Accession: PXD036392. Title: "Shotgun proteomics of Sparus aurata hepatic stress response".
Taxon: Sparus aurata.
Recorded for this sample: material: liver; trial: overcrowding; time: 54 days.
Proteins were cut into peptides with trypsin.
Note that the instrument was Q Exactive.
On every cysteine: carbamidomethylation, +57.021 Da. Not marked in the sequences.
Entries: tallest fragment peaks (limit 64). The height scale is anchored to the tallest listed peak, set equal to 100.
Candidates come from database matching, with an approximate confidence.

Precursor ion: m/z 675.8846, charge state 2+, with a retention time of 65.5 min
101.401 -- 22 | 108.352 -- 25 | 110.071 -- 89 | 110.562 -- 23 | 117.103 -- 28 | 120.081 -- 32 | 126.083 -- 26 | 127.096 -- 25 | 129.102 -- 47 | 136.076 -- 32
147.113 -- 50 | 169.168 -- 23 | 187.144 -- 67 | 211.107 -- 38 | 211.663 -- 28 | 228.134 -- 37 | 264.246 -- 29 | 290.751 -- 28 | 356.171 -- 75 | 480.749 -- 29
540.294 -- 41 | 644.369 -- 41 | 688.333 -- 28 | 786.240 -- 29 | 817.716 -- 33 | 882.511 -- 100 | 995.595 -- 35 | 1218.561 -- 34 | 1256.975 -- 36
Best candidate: FAHLAIQPNLAR
Conf.: highly likely
Mods: none | Formula: C62H99N19O15 | Calculated monoisotopic mass: 1349.7568 Da | Mass error: -1.6 ppm | Order not shown by the fragments: F1-H3, I6-R12
Peak annotations:
882.511  y8
995.595  y9
356.171  b3
540.294  b5
110.071  Imm-H
120.081  Imm-F